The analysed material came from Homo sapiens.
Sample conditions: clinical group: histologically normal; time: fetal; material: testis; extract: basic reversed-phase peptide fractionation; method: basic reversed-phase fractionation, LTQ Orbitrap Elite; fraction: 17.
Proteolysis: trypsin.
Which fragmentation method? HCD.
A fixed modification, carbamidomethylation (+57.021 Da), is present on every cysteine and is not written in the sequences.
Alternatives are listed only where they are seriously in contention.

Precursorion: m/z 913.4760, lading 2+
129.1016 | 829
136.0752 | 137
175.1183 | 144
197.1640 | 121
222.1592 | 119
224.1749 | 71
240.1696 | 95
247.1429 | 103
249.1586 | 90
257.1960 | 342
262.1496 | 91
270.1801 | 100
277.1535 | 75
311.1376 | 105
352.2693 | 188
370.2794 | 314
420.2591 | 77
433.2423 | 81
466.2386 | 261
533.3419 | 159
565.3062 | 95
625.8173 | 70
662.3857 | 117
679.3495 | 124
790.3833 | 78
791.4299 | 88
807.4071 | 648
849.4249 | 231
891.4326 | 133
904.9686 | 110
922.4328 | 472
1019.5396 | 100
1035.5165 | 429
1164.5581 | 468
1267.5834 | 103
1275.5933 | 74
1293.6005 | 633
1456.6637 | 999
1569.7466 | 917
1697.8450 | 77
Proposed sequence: KKLYEEIDQNVGFSR
Reliability: 0.99
Alternatives: -
Elemental formula: C81H128N22O26; Monoisotopic mass: 1824.9370 Da; Precursor error: +0.2 ppm; Organism: Homo sapiens; Observed mass: 1824.937 Da; Residues whose order the peaks leave open: G12-F13
Assigned peaks: 136.0752 -> immonium Y | 175.1183 -> y1 | 240.1696 -> b2-NH3 | 249.1586 -> LY-CO internal | 257.1960 -> b2 | 262.1496 -> y2 | 277.1535 -> LY internal | 352.2693 -> b3-H2O | 370.2794 -> b3 | 466.2386 -> y4 | 533.3419 -> b4 | 565.3062 -> y5 | 662.3857 -> b5 | 679.3495 -> y6 | 790.3833 -> y7-NH3 | 791.4299 -> b6 | 807.4071 -> y7 | 849.4249 -> y14(2+) | 922.4328 -> y8 | 1019.5396 -> b8 | 1035.5165 -> y9 | 1164.5581 -> y10 | 1275.5933 -> y11-H2O | 1293.6005 -> y11 | 1456.6637 -> y12 | 1569.7466 -> y13 | 1697.8450 -> y14